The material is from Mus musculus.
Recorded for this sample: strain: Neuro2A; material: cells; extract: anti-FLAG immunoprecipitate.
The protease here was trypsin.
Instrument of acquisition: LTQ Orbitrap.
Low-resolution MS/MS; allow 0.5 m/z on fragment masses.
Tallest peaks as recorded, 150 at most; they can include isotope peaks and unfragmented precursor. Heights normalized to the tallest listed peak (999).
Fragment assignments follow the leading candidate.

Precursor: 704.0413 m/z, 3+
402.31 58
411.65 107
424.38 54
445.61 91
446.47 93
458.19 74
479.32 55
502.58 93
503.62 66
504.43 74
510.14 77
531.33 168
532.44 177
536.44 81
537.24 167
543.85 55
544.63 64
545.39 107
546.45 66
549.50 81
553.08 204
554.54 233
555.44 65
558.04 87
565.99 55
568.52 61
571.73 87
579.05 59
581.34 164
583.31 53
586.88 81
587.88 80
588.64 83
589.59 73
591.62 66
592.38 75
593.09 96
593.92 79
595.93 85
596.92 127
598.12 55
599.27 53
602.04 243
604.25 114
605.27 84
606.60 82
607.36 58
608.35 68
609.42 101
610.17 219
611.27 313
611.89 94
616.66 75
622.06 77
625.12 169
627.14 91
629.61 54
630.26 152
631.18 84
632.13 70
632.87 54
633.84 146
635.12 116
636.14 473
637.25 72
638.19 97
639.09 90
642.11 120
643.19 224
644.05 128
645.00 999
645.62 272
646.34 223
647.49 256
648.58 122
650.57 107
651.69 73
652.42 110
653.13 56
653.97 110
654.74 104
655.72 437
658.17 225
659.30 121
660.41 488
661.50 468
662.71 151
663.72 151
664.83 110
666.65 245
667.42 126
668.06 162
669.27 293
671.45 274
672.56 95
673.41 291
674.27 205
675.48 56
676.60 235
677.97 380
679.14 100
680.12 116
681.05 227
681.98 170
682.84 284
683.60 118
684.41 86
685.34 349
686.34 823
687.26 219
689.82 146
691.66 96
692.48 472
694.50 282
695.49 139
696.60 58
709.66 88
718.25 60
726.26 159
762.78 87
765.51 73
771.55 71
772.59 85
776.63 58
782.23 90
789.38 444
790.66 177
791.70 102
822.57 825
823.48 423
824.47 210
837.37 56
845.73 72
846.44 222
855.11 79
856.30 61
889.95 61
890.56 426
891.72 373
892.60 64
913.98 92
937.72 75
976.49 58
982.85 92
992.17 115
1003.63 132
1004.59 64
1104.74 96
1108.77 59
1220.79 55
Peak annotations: y3 +VRK 402.31 | y4 +E 531.33 | y5 +E 660.41 | y6 +E 789.38 | y7 +T 890.56 | y8 +L 1003.63 | y9 +T 1104.74 | y9 2+ 553.08 | y11 2+ +PS 645.00 | y15 2+ 913.98 | b7 822.57 | b10 2+ +PST 554.54 | b11 +L 1220.79 | b11 2+ 611.27 | b14 2+ +TEE 790.66 | b15 2+ +E 855.11 | b17 2+ +VR 982.85 | b17 3+ 655.72 | b7 13C 823.48 | y8 13C 1004.59
Putative IDs:
1) LGIH(cam)KTDPSTLTEEEVRK (prob. 0.35)
2) LGIHKTD(cam)PSTLTEEEVRK (prob. 0.20)
3) (cam)-LGIHKTDPSTLTEEEVRK (prob. 0.10)
4) LGIHK(cam)TDPSTLTEEEVRK (prob. 0.05)
Precursor neutral mass: 2109.102 Da